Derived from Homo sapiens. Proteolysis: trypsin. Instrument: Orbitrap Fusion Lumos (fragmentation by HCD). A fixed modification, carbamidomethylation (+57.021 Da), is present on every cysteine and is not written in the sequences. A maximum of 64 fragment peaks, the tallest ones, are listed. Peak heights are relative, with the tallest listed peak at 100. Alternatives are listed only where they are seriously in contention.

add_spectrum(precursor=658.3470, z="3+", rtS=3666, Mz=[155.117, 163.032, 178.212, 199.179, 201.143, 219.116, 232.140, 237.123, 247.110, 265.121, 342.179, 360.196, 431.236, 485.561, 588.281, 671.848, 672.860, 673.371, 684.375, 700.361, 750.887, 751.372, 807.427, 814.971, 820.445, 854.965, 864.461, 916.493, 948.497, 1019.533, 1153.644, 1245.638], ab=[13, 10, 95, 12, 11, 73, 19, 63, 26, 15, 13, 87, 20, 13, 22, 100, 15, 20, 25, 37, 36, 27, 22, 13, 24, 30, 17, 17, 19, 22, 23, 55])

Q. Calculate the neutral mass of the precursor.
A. Evaluating 3 × (m/z − 1.00728) gives 1972.019 Da.

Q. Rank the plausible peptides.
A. M(ox)VIITGPPEAQFK(gg)AQGR
Estimated confidence: 99%

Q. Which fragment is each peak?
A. a2 at 219.116, y2 at 232.140, b2 at 247.110, b3-18 at 342.179, b3 at 360.196, y4 at 431.236, y11^2 at 671.848, y5 at 673.371, y12^2 at 700.361, y13^2 at 750.887, b14^2 at 807.427, y6 at 820.445, y15-18^2 at 854.965, y7 at 948.497, y8 at 1019.533, y10 at 1245.638

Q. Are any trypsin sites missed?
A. It has none.

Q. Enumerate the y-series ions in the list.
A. y2, y4, y5, y6, y7, y8, y10, y11, y12 and y13.

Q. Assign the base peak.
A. The signal at m/z 671.848 corresponds to y11^2, namely the last 11 residues (PPEAQFKAQGR), charge 2+.